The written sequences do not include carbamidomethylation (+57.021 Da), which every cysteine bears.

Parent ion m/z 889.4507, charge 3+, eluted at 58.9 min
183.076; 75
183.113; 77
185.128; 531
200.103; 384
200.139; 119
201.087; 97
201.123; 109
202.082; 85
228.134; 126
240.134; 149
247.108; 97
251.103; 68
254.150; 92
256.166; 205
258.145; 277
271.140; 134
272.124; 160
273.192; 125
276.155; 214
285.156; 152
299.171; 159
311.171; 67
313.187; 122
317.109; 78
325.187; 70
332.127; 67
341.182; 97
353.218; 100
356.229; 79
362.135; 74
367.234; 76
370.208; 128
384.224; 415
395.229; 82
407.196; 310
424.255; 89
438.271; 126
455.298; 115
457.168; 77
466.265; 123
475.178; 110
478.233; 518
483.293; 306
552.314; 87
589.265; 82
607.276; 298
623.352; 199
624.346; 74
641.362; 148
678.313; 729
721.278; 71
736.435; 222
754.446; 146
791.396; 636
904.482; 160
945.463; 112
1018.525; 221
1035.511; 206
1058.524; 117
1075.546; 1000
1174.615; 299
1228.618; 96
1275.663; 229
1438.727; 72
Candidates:
- AIAQVGTISANSDYTVGNLIAEAMEK: almost certain, 99%
Monoisotopic mass: 2665.3269 Da
Error: +1.3 ppm
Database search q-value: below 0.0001
From protein: Chaperonin GroEL (groL1, B6ENX0)
Protein positions: 143-168
Species: Aliivibrio salmonicida
Interpreted peaks:
  183.076 internal AE-H2O
  183.113 internal IS-H2O
  185.128 b2
  200.103 internal AQ
  200.139 internal QV-CO
  201.087 internal AE
  201.123 internal IS
  202.082 internal NS
  228.134 internal QV
  256.166 b3
  258.145 y2-H2O
  271.140 internal VGN
  272.124 internal AEA
  276.155 y2
  285.156 internal QVG
  299.171 internal AQV
  313.187 internal IAQ
  317.109 internal NSD
  332.127 internal EAM
  356.229 a4
  384.224 b4
  407.196 y3
  455.298 a5
  466.265 b5-NH3
  478.233 y4
  483.293 b5
  589.265 y5-H2O
  607.276 y5
  623.352 b7-H2O
  641.362 b7
  678.313 y6
  736.435 b8-H2O
  754.446 b8
  791.396 y7
  904.482 y8
  1018.525 y9
  1058.524 y10-NH3
  1075.546 y10
  1174.615 y11
  1228.618 b13
  1275.663 y12
  1438.727 y13

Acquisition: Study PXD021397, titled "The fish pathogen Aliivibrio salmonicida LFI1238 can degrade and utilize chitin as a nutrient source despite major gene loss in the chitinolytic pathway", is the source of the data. The sample was obtained from Aliivibrio salmonicida LFI1238. The study tests whether the fish pathogen Aliivibrio salmonicida LFI1238 can degrade and use chitin despite gene decay in its chitinolytic pathway. Proteomics was done on cultures grown on beta-chitin as the sole carbon source, split into supernatant, cell pellet and substrate-bound fractions, to detect the chitinase and lytic polysaccharide monooxygenases. The sample: strain: LFI1238; medium: minimal medium with 1% beta-chitin as sole carbon source; time: mid-exponential phase. Proteolysis: trypsin. Mass spectrometer: Q Exactive. Fragmentation method: HCD.